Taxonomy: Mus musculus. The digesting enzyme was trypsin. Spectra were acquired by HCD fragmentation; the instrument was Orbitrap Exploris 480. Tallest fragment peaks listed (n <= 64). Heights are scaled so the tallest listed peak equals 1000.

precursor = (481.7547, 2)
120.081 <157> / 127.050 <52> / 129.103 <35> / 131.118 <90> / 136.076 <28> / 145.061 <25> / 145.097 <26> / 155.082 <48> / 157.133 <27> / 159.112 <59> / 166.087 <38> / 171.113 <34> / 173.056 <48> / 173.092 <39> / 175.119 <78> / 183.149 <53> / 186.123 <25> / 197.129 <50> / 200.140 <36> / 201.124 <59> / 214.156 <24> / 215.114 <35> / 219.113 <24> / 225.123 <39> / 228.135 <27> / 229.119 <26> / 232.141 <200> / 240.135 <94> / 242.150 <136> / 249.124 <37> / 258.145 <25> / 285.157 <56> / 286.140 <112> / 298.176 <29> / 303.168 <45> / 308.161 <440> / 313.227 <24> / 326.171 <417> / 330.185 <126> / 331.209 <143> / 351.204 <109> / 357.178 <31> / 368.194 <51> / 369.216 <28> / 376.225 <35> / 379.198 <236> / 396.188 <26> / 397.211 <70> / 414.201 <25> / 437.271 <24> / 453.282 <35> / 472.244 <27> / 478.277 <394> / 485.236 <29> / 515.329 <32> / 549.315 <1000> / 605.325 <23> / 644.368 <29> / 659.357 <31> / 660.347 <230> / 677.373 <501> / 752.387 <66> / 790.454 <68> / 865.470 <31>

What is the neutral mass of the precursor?
It comes to 961.495 Da, via (m/z − 1.00728) × 2.

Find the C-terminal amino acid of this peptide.
Arginine, written R.

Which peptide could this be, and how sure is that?
GDLQAFVGR
Chance of being right: 90%

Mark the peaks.
120.081: immonium F
145.061: a2
173.056: b2
175.119: y1
201.124: DL-CO internal
214.156: LQ-CO internal
215.114: y2-NH3
219.113: AF internal
229.119: DL internal
232.141: y2
242.150: LQ internal
258.145: a3
286.140: b3
331.209: y3
357.178: DLQ internal
396.188: b4-H2O
414.201: b4
478.277: y4
485.236: b5
549.315: y5
660.347: y6-NH3
677.373: y6
790.454: y7

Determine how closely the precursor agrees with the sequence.
That is an error of -3.4 ppm, since the calculated m/z is 481.7563.

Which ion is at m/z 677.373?
The peak at m/z 677.373 belongs to y6, i.e. the last 6 residues (QAFVGR), charge 1+.